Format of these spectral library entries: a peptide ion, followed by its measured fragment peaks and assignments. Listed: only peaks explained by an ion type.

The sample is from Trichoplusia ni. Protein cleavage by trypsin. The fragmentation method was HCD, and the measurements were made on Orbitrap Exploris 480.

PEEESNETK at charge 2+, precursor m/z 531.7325
129.102 45 y1-H2O
130.086 19 y1-NH3
147.113 30 y1
199.108 100 a2
202.082 6 int. SN
216.097 4 int. NE-CO
226.082 4 int. NE-H2O
227.102 64 b2
230.149 8 y2-H2O
241.082 5 int. EE-H2O
244.093 6 int. NE
248.160 44 y2
259.092 9 int. EE
313.115 4 int. ESN-H2O
331.125 10 int. ESN
345.139 4 int. NET
356.145 23 b3
359.192 9 y3-H2O
377.204 5 y3
457.193 6 a4
460.168 5 int. EESN
485.189 13 b4
491.247 10 y4
522.728 10 precursor-H2O^2
560.268 5 y5-H2O
572.221 5 b5
578.275 31 y5
668.255 6 b6-H2O
686.265 6 b6
689.313 10 y6-H2O
707.322 33 y6
815.309 10 b7
818.354 20 y7-H2O
836.363 80 y7
947.393 24 y8-H2O
965.405 95 y8
Confidence in the match: 0.99